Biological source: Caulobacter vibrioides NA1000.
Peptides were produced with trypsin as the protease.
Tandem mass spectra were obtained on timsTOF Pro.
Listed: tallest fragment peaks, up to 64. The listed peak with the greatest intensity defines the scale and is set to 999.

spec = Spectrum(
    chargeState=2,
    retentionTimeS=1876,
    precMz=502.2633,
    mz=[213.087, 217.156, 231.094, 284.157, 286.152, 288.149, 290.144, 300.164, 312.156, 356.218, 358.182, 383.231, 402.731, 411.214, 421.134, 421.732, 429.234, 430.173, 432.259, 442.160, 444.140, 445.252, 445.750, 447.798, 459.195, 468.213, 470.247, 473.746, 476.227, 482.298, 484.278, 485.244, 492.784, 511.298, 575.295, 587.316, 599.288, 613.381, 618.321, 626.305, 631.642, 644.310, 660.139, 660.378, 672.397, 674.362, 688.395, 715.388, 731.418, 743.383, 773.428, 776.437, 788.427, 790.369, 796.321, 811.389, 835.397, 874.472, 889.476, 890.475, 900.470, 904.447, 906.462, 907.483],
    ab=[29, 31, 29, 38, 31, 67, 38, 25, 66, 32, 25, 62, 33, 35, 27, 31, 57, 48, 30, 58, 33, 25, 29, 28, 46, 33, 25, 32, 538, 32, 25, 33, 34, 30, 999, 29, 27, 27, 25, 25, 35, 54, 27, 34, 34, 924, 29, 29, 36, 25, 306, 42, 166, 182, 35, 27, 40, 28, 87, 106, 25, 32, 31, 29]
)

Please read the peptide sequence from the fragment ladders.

Taking the precursor at m/z 502.2633 with its charge of 2+, we get a neutral mass of 1002.512 Da.

y series (read from the C-terminus; start 19.018, water plus a proton):
y2 290.144: +271.126 = a gap (could be D + R, in either order)
y3 476.227: +186.083 = W
y4 575.295: +99.068 = V
y5 674.362: +99.067 = V
y6 773.428: +99.066 = V
y7 874.472: +101.044 = T
Gap from the last y ion to MH+: 129.05 = E

With a proton (1.007) as the starting point, the b ladder from the N-terminus reads:
b2 231.094: +230.087 = a gap (could be E + T, in either order)
b4 429.234: +198.140 = tentatively V + V

From these steps alone: ETVVVW[gap 271.126].

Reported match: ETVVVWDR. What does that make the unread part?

DR accounts for the 271.126 gap (calc. 271.128).
Whole peptide: calculated 1002.513 Da, measured 1002.512.

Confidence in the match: 99%
Marked peaks: 213.087 (b2-H2O); 231.094 (b2); 286.152 (int. VW); 288.149 (y4 2+); 290.144 (y2); 312.156 (b3-H2O); 429.234 (b4); 459.195 (y3-NH3); 476.227 (y3); 575.295 (y4); 674.362 (y5); 773.428 (y6); 811.389 (b7-H2O); 874.472 (y7)